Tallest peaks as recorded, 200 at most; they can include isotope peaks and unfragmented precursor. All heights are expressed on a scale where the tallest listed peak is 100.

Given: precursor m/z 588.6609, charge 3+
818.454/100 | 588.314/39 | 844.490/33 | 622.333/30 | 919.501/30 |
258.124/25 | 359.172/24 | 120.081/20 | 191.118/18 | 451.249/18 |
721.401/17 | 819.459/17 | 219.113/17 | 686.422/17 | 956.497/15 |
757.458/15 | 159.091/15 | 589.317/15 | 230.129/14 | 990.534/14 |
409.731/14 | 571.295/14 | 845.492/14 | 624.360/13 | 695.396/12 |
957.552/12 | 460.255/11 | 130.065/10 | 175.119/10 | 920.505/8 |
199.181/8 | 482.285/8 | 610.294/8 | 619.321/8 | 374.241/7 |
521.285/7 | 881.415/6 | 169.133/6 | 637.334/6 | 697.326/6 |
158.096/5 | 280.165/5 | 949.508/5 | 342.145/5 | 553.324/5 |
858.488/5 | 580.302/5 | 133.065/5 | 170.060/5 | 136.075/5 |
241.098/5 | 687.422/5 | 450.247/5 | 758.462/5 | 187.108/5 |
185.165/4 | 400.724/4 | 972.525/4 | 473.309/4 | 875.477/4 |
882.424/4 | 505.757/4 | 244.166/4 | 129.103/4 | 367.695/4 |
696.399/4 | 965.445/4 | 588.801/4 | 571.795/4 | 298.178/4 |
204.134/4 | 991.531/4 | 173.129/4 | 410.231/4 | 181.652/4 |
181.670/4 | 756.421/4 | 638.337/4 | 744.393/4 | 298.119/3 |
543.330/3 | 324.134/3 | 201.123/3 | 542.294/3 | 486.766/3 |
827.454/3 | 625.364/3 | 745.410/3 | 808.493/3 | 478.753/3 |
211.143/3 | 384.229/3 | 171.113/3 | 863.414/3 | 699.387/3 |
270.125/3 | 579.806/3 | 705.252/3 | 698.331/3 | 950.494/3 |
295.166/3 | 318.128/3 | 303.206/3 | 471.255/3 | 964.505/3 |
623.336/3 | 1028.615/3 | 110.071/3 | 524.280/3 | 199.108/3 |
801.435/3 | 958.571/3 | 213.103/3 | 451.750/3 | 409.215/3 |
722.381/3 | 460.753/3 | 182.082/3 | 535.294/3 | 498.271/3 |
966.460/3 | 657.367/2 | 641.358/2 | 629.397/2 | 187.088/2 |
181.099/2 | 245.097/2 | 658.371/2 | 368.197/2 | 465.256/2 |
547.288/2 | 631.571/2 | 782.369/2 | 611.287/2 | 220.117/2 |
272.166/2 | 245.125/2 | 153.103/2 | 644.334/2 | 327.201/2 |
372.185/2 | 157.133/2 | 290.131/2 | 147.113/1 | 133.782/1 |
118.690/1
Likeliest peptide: FRPQAVGAELAAAGLHR [firm, 99%]
Mods: none | Elemental formula: C78H126N26O21 | Calculated mass: 1762.9591 Da | Mass error: +1.0 ppm | Intensity explained: 13% | Bonds covered: 8 of 16 | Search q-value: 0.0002 | Protein: Histidine N-alpha-methyltransferase (egtD, P9WN47) | Measured neutral mass: 1762.961 Da | Stretches of unproven order: F1-G7, G14-H16
Assigned peaks:
| m/z | ion |
|---|---|
| 110.071 | immonium H |
| 120.081 | immonium F |
| 158.096 | y1-NH3 |
| 175.119 | y1 |
| 327.201 | int(LAAA) |
| 460.255 | y9-H2O(2+) |
| 460.753 | y9-H2O(2+) isotope |
| 465.256 | y4-NH3 |
| 478.753 | b9(2+) |
| 482.285 | y4 |
| 524.280 | int(PQAVGA) |
| 535.294 | b10(2+) |
| 553.324 | y5 |
| 624.360 | y6 |
| 625.364 | y6 isotope |
| 695.396 | y7 |
| 696.399 | y7 isotope |
| 756.421 | b7 |
| 827.454 | b8 |
| 956.497 | b9 |
Likely co-fragmented peptide: WATPVTAFQR, 2+, precursor 588.81. Ions: b2 258.124, b3 359.172, y3 450.247, y4 521.285, y5 622.333, y6 721.401, y7 818.454, y8 919.501, y9 990.534

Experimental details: The sample was prepared from Mycobacterium tuberculosis H37Rv. Protease for the digest: trypsin. The spectra were recorded on Orbitrap Eclipse.